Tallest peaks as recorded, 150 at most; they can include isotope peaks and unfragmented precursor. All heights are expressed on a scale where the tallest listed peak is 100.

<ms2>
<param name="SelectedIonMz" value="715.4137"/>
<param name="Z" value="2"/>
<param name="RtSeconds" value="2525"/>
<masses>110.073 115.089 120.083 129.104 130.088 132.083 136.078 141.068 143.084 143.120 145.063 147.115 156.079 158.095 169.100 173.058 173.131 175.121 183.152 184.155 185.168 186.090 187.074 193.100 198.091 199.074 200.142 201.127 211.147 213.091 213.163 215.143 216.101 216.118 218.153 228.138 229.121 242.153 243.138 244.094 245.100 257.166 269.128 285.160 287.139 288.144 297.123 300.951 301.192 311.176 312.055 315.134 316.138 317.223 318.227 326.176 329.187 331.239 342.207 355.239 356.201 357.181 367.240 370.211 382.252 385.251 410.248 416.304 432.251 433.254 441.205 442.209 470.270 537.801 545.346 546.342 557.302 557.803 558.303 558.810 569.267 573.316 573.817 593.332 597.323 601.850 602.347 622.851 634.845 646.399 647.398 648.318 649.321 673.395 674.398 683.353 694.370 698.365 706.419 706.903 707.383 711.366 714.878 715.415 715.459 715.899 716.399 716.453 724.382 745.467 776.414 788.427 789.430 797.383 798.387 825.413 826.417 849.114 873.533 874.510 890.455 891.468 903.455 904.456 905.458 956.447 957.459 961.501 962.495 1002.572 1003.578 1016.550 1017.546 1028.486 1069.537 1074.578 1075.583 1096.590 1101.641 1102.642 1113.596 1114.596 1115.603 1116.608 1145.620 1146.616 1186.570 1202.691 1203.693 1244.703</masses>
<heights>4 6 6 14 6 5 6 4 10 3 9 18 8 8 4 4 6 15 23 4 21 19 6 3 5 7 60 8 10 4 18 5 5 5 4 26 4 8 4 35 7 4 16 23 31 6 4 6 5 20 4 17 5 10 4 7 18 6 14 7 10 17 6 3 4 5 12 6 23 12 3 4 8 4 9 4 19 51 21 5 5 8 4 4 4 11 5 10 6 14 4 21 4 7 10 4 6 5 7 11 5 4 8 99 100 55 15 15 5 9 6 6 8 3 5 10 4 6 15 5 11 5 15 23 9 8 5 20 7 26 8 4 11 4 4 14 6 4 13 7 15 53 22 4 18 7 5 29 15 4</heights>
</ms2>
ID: [+57.0215]-GLTVEQVTELRK
Chance of being right: 65%
Next best: none close
Marked peaks:
prec²⁺ 715.415
a2 200.142
y10 1202.691
y8 1002.572
b2 228.138
b3-H2O 311.176
b5 557.302
b3 329.187
y1 147.115
VEQ internal 357.181
y7 873.533
y10 isotope 1203.693
y1-H2O 129.104
y5 646.399
y9 1101.641
b4-H2O 410.248
y10²⁺ 601.850
prec-NH3²⁺ 706.903
y6 745.467
y4 545.346
y8 isotope 1003.578
y9 isotope 1102.642
y1-NH3 130.088
y3 416.304
y10²⁺ isotope 602.347
a3 301.192
y5 isotope 647.398
y10-NH3²⁺ 593.332

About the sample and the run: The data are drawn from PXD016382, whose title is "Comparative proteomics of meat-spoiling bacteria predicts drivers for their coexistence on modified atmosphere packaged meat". Conditions of this sample: material: bacterial cells; medium: meat simulation medium; time: exponential growth phase. Protease for the digest: trypsin. The instrument in this experiment was Q Exactive HF-X; ions were fragmented by HCD.